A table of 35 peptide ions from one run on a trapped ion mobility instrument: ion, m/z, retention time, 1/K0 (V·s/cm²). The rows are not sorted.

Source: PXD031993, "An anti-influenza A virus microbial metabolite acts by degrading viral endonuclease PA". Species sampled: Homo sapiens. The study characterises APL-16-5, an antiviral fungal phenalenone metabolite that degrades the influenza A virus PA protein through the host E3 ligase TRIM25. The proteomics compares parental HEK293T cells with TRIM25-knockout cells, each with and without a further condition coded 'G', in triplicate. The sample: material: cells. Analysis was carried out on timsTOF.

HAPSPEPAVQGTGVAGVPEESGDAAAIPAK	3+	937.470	37.8	1.034
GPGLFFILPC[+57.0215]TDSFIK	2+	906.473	88.1	1.105
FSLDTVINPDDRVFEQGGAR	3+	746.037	63.3	0.976
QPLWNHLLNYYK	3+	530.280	58.9	0.848
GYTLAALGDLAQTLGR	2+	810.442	81.1	1.162
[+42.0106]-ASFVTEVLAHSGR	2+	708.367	80.4	1.036
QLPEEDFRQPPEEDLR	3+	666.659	37.8	0.890
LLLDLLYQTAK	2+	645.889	78.7	0.975
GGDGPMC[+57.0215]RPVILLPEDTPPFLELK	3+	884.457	81.5	0.997
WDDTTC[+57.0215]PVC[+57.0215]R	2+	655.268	20.9	0.921
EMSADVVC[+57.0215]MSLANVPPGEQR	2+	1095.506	58.5	1.208
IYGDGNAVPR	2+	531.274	16.8	0.865
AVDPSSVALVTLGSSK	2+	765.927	55.6	1.054
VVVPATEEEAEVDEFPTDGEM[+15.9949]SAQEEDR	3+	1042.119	49.9	1.047
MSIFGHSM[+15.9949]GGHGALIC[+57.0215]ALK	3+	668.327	45.3	0.906
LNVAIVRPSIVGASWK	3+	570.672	57.7	0.827
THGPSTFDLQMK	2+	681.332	30.5	0.977
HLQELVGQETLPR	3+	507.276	33.5	0.822
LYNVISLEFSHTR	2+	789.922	55.6	1.109
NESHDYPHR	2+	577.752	6.6	0.880
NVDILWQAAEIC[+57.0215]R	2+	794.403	68.2	1.044
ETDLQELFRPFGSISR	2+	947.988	75.2	1.151
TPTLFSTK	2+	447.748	31.1	0.807
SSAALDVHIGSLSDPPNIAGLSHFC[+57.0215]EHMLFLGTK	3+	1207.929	78.5	1.194
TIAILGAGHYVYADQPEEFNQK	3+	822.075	55.1	1.039
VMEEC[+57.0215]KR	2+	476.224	6.5	0.834
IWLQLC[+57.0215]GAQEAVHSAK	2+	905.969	48.5	1.217
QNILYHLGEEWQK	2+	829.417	50.5	1.071
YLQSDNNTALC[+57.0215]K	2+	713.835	16.4	0.999
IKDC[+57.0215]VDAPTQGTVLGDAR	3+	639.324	30.0	0.887
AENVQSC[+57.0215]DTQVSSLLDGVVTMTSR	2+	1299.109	79.5	1.333
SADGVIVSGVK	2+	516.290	24.0	0.859
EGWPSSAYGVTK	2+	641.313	34.1	0.942
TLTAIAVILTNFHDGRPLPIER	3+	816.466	81.8	1.021
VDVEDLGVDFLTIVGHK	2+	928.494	85.7	1.234